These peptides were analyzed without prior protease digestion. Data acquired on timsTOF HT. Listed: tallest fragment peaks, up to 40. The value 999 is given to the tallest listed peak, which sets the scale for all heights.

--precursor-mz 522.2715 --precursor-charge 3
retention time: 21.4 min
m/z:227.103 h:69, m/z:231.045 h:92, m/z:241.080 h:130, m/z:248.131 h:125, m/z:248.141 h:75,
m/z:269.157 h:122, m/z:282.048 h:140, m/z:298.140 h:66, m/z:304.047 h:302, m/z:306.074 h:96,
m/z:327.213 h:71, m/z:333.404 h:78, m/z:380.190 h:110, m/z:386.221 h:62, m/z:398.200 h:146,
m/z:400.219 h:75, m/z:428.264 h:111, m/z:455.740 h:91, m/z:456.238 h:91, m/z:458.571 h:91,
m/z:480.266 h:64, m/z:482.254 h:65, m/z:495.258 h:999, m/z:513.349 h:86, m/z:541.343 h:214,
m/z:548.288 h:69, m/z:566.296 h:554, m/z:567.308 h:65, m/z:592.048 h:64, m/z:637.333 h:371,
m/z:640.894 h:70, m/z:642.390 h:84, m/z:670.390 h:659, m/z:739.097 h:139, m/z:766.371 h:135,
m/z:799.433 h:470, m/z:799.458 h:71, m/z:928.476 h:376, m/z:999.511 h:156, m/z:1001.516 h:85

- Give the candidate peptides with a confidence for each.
  1. GLRTIEEEAAPEIH | 0.99

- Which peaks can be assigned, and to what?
  227.103: internal PE, 248.131: y4^2, 269.157: y2, 298.140: internal APE, 327.213: b3, 380.190: y3-H2O, 398.200: y3, 400.219: b7^2, 428.264: b4, 455.740: b8-H2O^2, 456.238: b8-H2O^2+i, 495.258: y4, 513.349: a5, 541.343: b5, 548.288: y5-H2O, 566.296: y5, 637.333: y6, 642.390: a6, 670.390: b6, 766.371: y7, 799.433: b7, 928.476: b8, 999.511: b9

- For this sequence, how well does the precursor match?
  Using the theoretical m/z of 522.2704, one obtains an error of +2.2 ppm.